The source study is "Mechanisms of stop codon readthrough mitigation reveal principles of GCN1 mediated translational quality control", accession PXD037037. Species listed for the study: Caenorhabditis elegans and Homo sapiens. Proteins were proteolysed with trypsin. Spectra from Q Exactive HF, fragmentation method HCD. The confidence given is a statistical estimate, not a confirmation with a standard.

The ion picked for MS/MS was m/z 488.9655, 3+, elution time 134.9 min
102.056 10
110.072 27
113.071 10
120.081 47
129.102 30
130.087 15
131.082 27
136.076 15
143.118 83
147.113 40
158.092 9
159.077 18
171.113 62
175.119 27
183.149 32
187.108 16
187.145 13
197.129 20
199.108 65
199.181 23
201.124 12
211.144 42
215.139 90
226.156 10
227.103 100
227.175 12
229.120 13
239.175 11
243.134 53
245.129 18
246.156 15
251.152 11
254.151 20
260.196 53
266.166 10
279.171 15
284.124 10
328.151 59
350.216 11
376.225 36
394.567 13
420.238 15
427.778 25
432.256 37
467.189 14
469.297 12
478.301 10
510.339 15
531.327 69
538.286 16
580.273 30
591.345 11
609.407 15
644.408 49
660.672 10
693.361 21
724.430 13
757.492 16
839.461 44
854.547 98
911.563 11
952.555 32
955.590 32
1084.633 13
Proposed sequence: GLLPETPLIVK(+58.01)AR (confidence 75%) or other (confidence 25%)
Ion assignments:
102.056	imm(E)
143.118	a2
158.092	y1-NH3
171.113	b2
175.119	y1
246.156	y2
266.166	y4 2+
328.151	internal PET
394.567	y10 3+
427.778	y7 2+
432.256	y3
469.297	y8-H2O 2+
478.301	y8 2+
531.327	y4
538.286	internal PETPL
591.345	y10 2+
644.408	y5
757.492	y6
854.547	y7
955.590	y8
1084.633	y9